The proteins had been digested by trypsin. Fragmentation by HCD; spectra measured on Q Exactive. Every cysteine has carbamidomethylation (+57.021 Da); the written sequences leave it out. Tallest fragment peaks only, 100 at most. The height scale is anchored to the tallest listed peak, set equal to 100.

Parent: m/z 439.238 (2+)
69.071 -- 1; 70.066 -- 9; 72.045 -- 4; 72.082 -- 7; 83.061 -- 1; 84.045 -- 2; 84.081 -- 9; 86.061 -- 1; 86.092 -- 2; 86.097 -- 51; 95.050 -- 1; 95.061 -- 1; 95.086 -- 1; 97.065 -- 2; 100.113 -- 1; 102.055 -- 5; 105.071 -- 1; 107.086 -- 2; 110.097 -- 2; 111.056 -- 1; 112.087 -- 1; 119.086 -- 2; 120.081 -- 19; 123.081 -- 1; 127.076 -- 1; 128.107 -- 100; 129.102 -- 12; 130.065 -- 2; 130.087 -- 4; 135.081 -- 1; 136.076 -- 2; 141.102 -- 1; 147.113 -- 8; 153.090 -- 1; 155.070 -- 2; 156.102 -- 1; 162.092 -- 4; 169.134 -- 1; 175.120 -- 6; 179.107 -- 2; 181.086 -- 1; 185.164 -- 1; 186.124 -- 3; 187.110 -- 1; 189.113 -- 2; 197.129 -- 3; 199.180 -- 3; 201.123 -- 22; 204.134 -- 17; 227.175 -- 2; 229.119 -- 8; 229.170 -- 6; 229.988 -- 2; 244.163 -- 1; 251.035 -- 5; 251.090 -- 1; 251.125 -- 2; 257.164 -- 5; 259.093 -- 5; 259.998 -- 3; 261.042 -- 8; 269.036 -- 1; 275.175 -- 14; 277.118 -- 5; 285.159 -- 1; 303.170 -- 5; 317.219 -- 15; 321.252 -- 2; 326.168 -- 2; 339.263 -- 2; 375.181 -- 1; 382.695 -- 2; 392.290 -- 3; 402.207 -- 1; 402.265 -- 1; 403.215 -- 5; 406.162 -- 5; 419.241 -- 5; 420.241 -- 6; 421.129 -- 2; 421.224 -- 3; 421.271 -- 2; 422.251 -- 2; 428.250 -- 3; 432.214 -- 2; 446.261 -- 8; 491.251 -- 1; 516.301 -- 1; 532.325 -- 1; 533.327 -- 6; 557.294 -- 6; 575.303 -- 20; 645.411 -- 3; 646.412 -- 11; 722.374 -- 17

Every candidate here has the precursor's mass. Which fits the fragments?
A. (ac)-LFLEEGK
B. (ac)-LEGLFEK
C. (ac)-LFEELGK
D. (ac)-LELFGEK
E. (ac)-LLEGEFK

(ac)-LFEELGK, candidate C. Count of matched b and y ions: 6 for A, 3 for B, 9 for C, 3 for D and 3 for E.

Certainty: 0.85
Matched peaks:
mz,ion
84.05,E-H2O immonium
84.08,K-NH3 immonium
86.10,L/I immonium
102.06,E immonium
120.08,F immonium
128.11,a1
129.10,y1-H2O
130.09,y1-NH3
147.11,y1
156.10,b1
186.12,y2-H2O
187.11,y2-NH3
204.13,y2
259.09,internal EE
275.18,a2
277.12,internal FE
285.16,b2-H2O
303.17,b2
317.22,y3
406.16,internal FEE
428.25,y4-H2O
432.21,b3
446.26,y4
557.29,y5-H2O
575.30,y5
722.37,y6